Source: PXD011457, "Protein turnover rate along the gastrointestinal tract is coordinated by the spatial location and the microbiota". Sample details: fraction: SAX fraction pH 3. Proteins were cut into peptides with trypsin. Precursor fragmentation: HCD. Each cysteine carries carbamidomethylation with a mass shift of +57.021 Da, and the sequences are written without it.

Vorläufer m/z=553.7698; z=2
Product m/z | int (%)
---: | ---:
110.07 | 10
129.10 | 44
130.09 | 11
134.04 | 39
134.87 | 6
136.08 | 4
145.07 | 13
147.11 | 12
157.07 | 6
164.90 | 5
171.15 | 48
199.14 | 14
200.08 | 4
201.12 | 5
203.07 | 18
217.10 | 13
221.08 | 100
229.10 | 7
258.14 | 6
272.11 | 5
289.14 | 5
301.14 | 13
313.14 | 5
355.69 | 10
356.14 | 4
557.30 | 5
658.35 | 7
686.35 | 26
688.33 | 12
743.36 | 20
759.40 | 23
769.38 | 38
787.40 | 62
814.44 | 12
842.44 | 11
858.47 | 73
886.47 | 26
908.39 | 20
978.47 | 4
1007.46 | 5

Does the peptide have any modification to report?
No, there is none to report.

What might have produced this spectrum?
VVSRDETVSD
Certainty: high

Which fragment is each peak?
134.04	y1
221.08	y2
908.39	y8
1007.46	y9
199.14	b2
557.30	b5
686.35	b6
787.40	b7
886.47	b8
203.07	y2-18
769.38	b7-18
171.15	a2
658.35	a6
759.40	a7
858.47	a8
201.12	internal-TV

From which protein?
Cytochrome P450 3A13 (Cyp3a13, Q64464), residues 493 to 502.

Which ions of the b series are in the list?
b2, b5, b6, b7 and b8.